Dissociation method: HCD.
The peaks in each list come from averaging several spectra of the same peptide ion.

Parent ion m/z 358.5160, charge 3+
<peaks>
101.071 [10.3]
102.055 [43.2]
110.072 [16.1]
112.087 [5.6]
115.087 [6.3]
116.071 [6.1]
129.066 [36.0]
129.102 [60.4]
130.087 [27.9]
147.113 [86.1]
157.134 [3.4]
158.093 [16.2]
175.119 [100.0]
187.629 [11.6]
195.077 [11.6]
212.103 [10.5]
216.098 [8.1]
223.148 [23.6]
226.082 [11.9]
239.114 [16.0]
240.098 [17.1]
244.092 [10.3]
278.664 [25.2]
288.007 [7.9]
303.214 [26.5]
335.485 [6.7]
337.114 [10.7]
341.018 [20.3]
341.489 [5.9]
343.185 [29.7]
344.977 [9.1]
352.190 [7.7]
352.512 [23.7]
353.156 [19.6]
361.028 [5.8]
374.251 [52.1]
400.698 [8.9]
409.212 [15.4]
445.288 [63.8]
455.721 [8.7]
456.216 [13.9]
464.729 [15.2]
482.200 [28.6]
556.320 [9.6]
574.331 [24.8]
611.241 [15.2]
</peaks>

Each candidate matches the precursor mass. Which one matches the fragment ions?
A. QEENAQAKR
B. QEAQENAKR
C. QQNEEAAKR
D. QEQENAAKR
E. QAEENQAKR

Candidate C, QQNEEAAKR. The b and y ion matches total 4 for A, 4 for B, 9 for C, 6 for D and 4 for E.

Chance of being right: 99%
Fragment matches: a1 = 101.071, E immonium = 102.055, R-NH3 immonium = 112.087, y1-NH3 = 158.093, y1 = 175.119, y3++ = 187.629, internal-NE-CO = 216.098, y4++ = 223.148, internal-NE-H2O = 226.082, b2-H2O = 239.114, b2-NH3 = 240.098, internal-NE = 244.092, y5-H2O++ = 278.664, y2 = 303.214, y6++ = 352.190, precursor-H2O+++ = 352.512, b3-H2O = 353.156, y3 = 374.251, y7-NH3++ = 400.698, y7++ = 409.212, y4 = 445.288, y8-NH3++ = 464.729, b4-H2O = 482.200, y5-H2O = 556.320, y5 = 574.331, b5-H2O = 611.241